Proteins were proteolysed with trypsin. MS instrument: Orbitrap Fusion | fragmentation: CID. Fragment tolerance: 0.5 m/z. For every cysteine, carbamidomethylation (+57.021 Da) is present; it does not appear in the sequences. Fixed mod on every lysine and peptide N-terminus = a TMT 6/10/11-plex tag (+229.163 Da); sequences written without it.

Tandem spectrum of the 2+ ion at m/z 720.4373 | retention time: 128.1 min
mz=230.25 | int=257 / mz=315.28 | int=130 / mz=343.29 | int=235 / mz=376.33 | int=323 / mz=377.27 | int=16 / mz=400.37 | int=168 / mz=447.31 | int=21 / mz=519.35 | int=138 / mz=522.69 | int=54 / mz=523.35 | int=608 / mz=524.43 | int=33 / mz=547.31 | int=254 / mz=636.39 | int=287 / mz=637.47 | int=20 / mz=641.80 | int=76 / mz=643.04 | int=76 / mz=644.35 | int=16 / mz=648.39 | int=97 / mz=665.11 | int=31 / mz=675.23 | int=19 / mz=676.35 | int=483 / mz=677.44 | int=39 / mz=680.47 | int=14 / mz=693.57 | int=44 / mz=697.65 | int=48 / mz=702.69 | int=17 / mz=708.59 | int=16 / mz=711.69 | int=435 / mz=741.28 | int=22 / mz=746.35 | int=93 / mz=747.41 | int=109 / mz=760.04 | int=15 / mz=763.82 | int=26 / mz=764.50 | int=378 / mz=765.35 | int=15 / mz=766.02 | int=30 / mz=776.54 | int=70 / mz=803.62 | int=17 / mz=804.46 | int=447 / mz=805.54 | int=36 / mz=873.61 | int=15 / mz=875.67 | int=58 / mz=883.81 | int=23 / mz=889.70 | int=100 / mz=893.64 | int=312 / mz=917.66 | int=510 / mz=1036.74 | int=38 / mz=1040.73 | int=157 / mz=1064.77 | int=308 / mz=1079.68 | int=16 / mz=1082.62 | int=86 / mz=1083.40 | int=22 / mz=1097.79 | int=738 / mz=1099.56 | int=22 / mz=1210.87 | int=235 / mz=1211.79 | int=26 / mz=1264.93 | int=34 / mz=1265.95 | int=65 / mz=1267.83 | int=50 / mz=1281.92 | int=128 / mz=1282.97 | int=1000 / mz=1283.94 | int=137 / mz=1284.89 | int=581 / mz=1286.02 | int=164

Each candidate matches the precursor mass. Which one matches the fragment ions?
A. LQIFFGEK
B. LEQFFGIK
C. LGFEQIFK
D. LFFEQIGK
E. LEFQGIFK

Option: C; peptide: LGFEQIFK.

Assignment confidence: confident
Fragment assignments: {"376.33": "y1", "523.35": "y2", "636.39": "y3", "764.50": "y4", "893.64": "y5", "447.31": "y5^2", "1040.73": "y6", "1097.79": "y7", "343.29": "b1", "400.37": "b2", "547.31": "b3", "676.35": "b4", "804.46": "b5", "917.66": "b6", "1064.77": "b7", "747.41": "y4-NH3", "875.67": "y5-H2O", "1079.68": "y7-H2O", "315.28": "a1", "519.35": "a3", "648.39": "a4", "776.54": "a5", "1036.74": "a7", "711.69": "precursor-H2O^2", "377.27": "y1+i", "524.43": "y2+i", "637.47": "y3+i", "677.44": "b4+i", "765.35": "y4+i", "805.54": "b5+i"}